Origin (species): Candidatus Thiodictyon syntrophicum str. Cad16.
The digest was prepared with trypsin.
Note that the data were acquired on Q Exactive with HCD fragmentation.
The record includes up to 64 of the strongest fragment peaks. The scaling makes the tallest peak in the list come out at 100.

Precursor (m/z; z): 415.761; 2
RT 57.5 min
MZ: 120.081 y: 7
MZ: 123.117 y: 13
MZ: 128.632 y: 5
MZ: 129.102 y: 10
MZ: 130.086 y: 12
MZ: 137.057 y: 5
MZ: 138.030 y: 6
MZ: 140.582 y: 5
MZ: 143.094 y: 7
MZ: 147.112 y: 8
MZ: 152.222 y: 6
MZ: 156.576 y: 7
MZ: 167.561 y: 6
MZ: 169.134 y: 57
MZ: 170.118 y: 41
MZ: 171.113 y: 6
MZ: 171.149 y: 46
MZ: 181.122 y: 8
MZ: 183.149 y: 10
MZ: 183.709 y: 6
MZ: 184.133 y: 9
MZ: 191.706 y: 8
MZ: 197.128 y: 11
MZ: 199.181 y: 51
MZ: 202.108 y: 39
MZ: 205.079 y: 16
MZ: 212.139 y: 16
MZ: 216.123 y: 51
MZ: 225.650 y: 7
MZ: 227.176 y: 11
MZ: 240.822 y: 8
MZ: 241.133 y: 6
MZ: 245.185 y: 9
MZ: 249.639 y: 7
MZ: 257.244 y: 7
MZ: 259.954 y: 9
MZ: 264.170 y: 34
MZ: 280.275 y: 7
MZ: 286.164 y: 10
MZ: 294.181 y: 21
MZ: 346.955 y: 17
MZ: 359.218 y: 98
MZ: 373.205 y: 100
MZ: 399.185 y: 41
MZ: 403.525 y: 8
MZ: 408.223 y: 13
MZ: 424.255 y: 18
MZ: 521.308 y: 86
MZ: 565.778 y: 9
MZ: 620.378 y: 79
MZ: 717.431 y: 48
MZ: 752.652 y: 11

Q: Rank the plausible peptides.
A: LPVLNFK - high

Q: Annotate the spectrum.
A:
| m/z | ion |
|---|---|
| 147.112 | y1 |
| 294.181 | y2 |
| 408.223 | y3 |
| 521.308 | y4 |
| 620.378 | y5 |
| 717.431 | y6 |
| 359.218 | y6^2+ |
| 129.102 | y1-H2O |
| 130.086 | y1-NH3 |
| 183.149 | a2 |
| 424.255 | internal-PVLN |
| 120.081 | imm F |

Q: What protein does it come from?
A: Signal peptidase I (THSYN_23915, A0A2K8UE34), residues 108 to 114.

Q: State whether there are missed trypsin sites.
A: Zero.

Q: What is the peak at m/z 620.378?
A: Identity of m/z 620.378: y5 - the last 5 residues (VLNFK), charge 1+.

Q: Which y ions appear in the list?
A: y1, y2, y3, y4, y5 and y6.